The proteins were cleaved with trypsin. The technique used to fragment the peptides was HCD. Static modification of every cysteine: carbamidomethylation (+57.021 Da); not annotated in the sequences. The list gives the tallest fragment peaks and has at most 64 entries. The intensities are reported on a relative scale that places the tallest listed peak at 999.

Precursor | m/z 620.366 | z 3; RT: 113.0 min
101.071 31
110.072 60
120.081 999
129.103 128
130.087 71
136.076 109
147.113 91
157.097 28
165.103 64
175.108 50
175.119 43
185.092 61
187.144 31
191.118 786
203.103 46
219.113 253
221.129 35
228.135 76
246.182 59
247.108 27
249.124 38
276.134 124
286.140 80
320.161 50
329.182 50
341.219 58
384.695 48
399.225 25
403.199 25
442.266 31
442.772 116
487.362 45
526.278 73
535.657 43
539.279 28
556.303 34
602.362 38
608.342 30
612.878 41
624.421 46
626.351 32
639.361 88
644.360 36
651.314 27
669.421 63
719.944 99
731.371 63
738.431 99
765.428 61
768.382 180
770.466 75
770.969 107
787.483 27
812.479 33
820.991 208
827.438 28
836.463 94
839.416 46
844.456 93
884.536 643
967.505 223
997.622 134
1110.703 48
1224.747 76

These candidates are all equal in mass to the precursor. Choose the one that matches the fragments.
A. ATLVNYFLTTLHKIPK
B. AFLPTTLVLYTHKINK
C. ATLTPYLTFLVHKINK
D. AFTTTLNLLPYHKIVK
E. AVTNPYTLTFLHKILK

D fits best. Matched fragment ions of the b and y series: 1 for A, 3 for B, 1 for C, 17 for D and 2 for E.

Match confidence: confident
Assignments: y_1 147.113, y_2 246.182, y_4 487.362, y_5 624.421, y_6 787.483, y_7 884.536, y_7^2+ 442.772, y_8 997.622, y_9 1110.703, y_10 1224.747, y_10^2+ 612.878, y_11^2+ 669.421, y_12^2+ 719.944, y_13^2+ 770.466, y_14^2+ 820.991, b_2 219.113, b_3 320.161, y_1-H2O 129.103, y_1-NH3 130.087, y_14-NH3^2+ 812.479, b_4-H2O 403.199, b_7-H2O 731.371, b_8-H2O 844.456, a_2 191.118, internal TT-CO 175.108, internal TT-H2O 185.092, internal TT 203.103, internal FT-CO 221.129, internal LN 228.135, internal FT 249.124, internal TLN 329.182, internal LNL 341.219, internal TLNL 442.266, internal PYHK 526.278, internal PYHKI 639.361, internal PYHKIV 738.431, imm. H 110.072, imm. F 120.081, imm. Y 136.076, y_13^2+ isotope 770.969